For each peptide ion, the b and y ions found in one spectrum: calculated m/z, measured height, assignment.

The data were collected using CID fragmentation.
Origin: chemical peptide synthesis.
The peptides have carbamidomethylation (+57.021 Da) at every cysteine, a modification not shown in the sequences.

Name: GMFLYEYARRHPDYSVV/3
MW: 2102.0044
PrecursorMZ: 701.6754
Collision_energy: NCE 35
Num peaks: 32
217.155 1 y2
304.187 1 y3
336.138 4 b3
449.222 2 b4
467.250 2 y4
486.749 1 y8++
564.799 2 y9++
566.268 4 b9++
582.277 2 y5
612.285 2 b5
679.330 9 y6
681.849 5 y11++
712.848 7 b11++
741.328 1 b6
746.371 4 y12++
761.375 2 b12++
816.389 1 y7
818.888 7 b13++
827.902 38 y13++
884.444 29 y14++
900.420 14 b14++
904.391 1 b7
943.936 53 b15++
957.979 52 y15++
972.490 1 y8
975.428 1 b8
993.470 100 b16++
1023.499 1 y16++
1128.591 1 y9
1131.529 1 b9
1199.628 1 y10
1287.630 1 b10

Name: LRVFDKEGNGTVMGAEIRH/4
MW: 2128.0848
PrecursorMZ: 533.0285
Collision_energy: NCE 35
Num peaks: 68
156.077 15 y1
185.134 2 b3++
185.440 2 y4+++
209.119 1 y5+++
213.135 5 y3++
228.126 2 y6+++
253.822 4 b6+++
258.668 1 b4++
270.192 6 b2
271.806 1 y7+++
277.656 2 y4++
304.829 1 y8+++
312.178 8 y2
313.174 12 y5++
315.843 1 b8+++
316.182 1 b5++
341.685 24 y6++
357.519 1 y10+++
369.261 5 b3
380.229 3 b6++
395.533 2 y11+++
406.547 4 b11+++
407.205 16 y7++
414.540 2 y12+++
425.262 23 y3
444.751 7 b7++
456.740 11 y8++
457.554 5 y13+++
473.261 9 b8++
483.250 12 b13+++
500.253 55 y14+++
502.257 27 b14+++
516.329 49 b4
525.936 13 b15+++
538.595 2 y15+++
554.305 32 y4
558.793 6 b10++
587.618 8 y16+++
592.796 9 y11++
606.645 8 b17+++
609.317 20 b11++
620.640 8 y17+++
621.306 22 y12++
625.342 38 y5
631.356 25 b5
658.679 100 b18+++
658.852 100 b12++
672.674 11 y18+++
682.363 46 y6
685.828 13 y13++
724.372 11 b13++
749.875 16 y14++
752.882 21 b14++
759.451 4 b6
788.401 8 b15++
807.389 1 y15++
813.404 12 y7
852.922 7 b16++
888.494 3 b7
909.464 31 b17++
912.472 1 y8
945.515 1 b8
1008.508 1 y18++
1013.520 1 y9
1059.558 1 b9
1070.541 1 y10
1116.580 1 b10
1184.584 1 y11

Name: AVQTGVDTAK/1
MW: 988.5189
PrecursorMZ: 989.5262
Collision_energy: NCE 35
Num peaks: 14
299.171 3 b3
319.198 22 y3
400.219 11 b4
434.225 49 y4
457.241 14 b5
533.293 16 y5
556.309 24 b6
590.314 49 y6
671.336 21 b7
691.362 100 y7
772.384 22 b8
819.421 18 y8
843.421 24 b9
918.489 6 y9

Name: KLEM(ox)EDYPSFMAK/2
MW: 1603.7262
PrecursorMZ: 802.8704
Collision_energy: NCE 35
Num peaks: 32
242.186 2 b2
349.190 8 y3
371.229 8 b3
381.671 1 b6++
422.207 1 y7++
463.202 1 b7++
496.259 7 y4
518.264 2 b4
544.242 1 y9++
555.245 4 b9++
583.291 10 y5
617.760 5 y10++
628.779 4 b10++
647.307 8 b5
680.344 53 y6
682.281 2 y11++
694.299 3 b11++
729.818 5 b12++
738.823 9 y12++
762.334 84 b6
843.407 100 y7
925.397 28 b7
958.434 24 y8
1022.450 2 b8
1087.476 17 y9
1109.482 7 b9
1234.512 22 y10
1256.550 22 b10
1363.554 17 y11
1387.591 17 b11
1458.628 22 b12
1476.639 16 y12

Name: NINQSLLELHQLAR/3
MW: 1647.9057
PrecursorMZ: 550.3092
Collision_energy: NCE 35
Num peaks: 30
175.119 2 y1
228.134 71 b2
244.153 1 y4++
246.156 3 y2
312.682 5 y5++
342.177 7 b3
359.240 4 y3
369.224 11 y6++
433.746 14 y7++
470.236 12 b4
487.299 8 y4
490.288 32 y8++
557.268 1 b5
581.814 3 b10++
590.346 100 y10++
624.358 7 y5
645.844 21 b11++
654.375 94 y11++
670.352 2 b6
737.442 5 y6
737.904 5 b13++
767.939 12 y13++
783.436 8 b7
866.484 5 y7
912.479 5 b8
979.568 3 y8
1025.563 1 b9
1092.652 1 y9
1162.621 1 b10
1179.684 1 y10

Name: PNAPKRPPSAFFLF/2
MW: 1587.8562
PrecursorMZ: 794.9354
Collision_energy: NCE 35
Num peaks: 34
279.170 1 y2
283.140 7 b3
380.193 1 b4
381.224 1 b7++
426.239 1 y3
473.267 1 b9++
508.288 2 b5
508.785 2 b10++
541.295 1 y9++
573.307 1 y4
582.320 7 b11++
605.343 1 y10++
644.344 1 y5
653.869 3 y11++
655.854 40 b12++
664.389 18 b6
689.388 5 y12++
712.396 100 b13++
731.376 1 y6
746.409 3 y13++
761.442 1 b7
828.429 1 y7
858.494 1 b8
925.482 18 y8
945.526 1 b9
1016.564 6 b10
1081.583 7 y9
1163.632 7 b11
1209.678 1 y10
1306.731 19 y11
1310.700 5 b12
1377.768 4 y12
1423.784 1 b13
1491.811 1 y13